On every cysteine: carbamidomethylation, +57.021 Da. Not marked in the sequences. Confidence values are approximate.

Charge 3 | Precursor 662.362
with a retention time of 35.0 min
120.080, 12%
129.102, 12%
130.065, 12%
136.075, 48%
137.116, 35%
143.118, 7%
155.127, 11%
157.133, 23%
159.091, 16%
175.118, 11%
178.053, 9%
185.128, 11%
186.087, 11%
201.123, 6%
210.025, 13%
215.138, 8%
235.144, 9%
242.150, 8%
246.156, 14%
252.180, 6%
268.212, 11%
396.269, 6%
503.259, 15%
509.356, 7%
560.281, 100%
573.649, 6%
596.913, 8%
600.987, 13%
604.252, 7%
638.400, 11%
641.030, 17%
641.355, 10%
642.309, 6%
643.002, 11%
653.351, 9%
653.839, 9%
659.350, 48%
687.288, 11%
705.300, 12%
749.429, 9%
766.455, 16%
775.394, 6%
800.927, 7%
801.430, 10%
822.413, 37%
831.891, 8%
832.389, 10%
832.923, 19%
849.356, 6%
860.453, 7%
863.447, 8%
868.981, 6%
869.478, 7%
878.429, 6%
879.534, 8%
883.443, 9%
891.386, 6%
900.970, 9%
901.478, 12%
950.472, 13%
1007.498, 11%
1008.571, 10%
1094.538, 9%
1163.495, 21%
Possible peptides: {"ALK[Label:13C(6)15N(2)]DEEK[Label:13C(6)15N(2)]M[Oxidation]ELQEIQLK[Label:13C(6)15N(2)]": "secure, 99%"}
Mods: a heavy SILAC label on K3, a heavy SILAC label on K7, oxidation on M8 and a heavy SILAC label on K16; Molecular formula: C66[13C]18H145N15[15N]6O30S; Intensity explained: 30%; Bond coverage: 11 of 15; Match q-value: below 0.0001; From protein: Tropomyosin alpha-3 chain (TPM3, P06753); Location: 135-150; Species: Homo sapiens
Peak assignments:
- 137.116: y1-H2O
- 155.127: y1
- 157.133: a2
- 185.128: b2
- 268.212: y2
- 396.269: y3
- 509.356: y4
- 600.987: y14+++
- 638.400: y5
- 641.030: p-CH4SO+++
- 749.429: y6-NH3
- 766.455: y6
- 775.394: y12++
- 800.927: y13-CH4SO++
- 801.430: y13-CH4SO++ 13C
- 832.923: y13++
- 868.981: y14-CH4SO++
- 869.478: y14-CH4SO++ 13C
- 879.534: y7
- 900.970: y14++
- 901.478: y14++ 13C
- 1008.571: y8

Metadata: Species: Homo sapiens. Cleavage enzyme: trypsin. MS2 spectra: HCD, acquired on Orbitrap Fusion Lumos.